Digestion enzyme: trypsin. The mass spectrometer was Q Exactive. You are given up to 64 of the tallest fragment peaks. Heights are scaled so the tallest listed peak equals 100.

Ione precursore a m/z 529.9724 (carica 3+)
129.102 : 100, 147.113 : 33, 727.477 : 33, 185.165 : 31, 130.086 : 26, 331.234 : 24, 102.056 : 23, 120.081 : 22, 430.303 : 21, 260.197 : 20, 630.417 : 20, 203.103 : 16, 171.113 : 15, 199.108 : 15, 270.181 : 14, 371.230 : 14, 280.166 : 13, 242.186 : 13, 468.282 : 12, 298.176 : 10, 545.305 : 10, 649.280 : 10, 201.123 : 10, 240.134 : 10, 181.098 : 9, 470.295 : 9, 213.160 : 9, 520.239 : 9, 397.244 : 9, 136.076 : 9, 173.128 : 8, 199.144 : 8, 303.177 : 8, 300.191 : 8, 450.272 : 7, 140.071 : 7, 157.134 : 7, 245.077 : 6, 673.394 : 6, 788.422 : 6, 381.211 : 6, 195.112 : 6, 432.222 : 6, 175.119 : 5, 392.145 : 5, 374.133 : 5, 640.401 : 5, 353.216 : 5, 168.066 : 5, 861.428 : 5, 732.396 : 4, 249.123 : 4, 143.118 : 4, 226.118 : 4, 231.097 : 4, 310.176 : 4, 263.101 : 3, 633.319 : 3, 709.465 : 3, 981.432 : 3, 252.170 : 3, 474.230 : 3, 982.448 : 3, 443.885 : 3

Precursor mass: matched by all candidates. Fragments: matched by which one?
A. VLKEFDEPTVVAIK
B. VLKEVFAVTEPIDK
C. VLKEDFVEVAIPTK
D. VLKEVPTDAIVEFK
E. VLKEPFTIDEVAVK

A. Compare the matched b and y ions: 10 for A, 3 for B, 4 for C, 3 for D and 3 for E.

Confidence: 99%
Assigned peaks: 129.102 y1-H2O+, 147.113 y1+, 727.477 y7+, 185.165 a2+, 130.086 y1-NH3+, 331.234 y3+, 102.056 imm. E, 120.081 imm. F, 430.303 y4+, 260.197 y2+, 630.417 y6+, 270.181 int. VVA, 371.230 int. LKE, 280.166 int. PTV-H2O, 242.186 y2-H2O+, 468.282 int. PTVVA, 298.176 int. PTV, 470.295 b4+, 213.160 b2+, 520.239 int. KEFD, 397.244 int. PTVV, 300.191 int. TVV, 392.145 int. EFD, 374.133 int. EFD-H2O, 353.216 int. LKE-H2O, 861.428 b7+, 732.396 b6+, 709.465 y7-H2O+